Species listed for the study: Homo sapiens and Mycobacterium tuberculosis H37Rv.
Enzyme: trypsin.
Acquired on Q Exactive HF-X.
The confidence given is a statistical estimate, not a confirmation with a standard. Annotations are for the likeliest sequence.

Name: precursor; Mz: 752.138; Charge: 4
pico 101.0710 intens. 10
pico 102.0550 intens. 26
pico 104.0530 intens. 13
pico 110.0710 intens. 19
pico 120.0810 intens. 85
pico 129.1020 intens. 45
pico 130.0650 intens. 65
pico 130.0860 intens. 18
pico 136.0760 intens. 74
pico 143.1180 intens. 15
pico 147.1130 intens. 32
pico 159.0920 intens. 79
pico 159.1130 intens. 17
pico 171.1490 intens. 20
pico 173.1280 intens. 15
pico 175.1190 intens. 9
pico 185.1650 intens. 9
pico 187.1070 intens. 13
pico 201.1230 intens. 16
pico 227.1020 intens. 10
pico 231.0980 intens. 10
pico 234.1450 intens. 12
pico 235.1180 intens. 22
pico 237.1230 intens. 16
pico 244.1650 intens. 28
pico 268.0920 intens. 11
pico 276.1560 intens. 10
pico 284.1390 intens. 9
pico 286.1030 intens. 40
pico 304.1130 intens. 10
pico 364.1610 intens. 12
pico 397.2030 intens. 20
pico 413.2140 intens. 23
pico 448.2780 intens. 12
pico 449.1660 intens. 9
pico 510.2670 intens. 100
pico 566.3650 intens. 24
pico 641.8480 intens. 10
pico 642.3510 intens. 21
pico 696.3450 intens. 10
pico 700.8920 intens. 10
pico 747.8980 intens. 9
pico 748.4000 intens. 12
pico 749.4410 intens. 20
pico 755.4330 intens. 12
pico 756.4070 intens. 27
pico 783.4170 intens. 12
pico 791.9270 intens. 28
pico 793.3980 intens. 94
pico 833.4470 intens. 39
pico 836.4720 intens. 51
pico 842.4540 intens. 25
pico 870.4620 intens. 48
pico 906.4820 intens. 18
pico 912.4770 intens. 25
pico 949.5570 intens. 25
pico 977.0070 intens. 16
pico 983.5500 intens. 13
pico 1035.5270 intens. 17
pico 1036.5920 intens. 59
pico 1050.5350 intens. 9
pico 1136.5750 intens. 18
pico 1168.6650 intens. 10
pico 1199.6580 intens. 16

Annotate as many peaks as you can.
imm Q = 101.0710; imm E = 102.0550; imm H = 110.0710; y1-H2O = 129.1020; y1-NH3 = 130.0860; y1 = 147.1130; imm W = 159.0920; TE internal = 231.0980; PH internal = 235.1180; y2 = 276.1560; PW internal = 284.1390; PHE internal = 364.1610; y6²⁺ = 397.2030; y3 = 413.2140; y4 = 510.2670; b4 = 642.3510; y5 = 696.3450; b5 = 755.4330; b12²⁺ = 756.4070; b13-NH3²⁺ = 783.4170; b13²⁺ = 791.9270; y6 = 793.3980; b14-H2O²⁺ = 833.4470; b14²⁺ = 842.4540; b6 = 870.4620; y7 = 906.4820; b16-H2O²⁺ = 977.0070; b7 = 983.5500; y8 = 1035.5270; b17²⁺ = 1050.5350; y9 = 1136.5750; b8 = 1168.6650

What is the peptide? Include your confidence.
RLWWLDLK[+57.0215]SGAQATWTELPWPHEK
Assignment confidence: 0.85

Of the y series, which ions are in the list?
y1, y2, y3, y4, y5, y6, y7, y8 and y9.

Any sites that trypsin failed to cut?
1, after R1.

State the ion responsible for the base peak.
m/z 510.2670: y4, the last 4 residues (PHEK), charge 1+.

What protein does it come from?
Hemopexin (HPX, P02790, Homo sapiens), residues 379 to 402.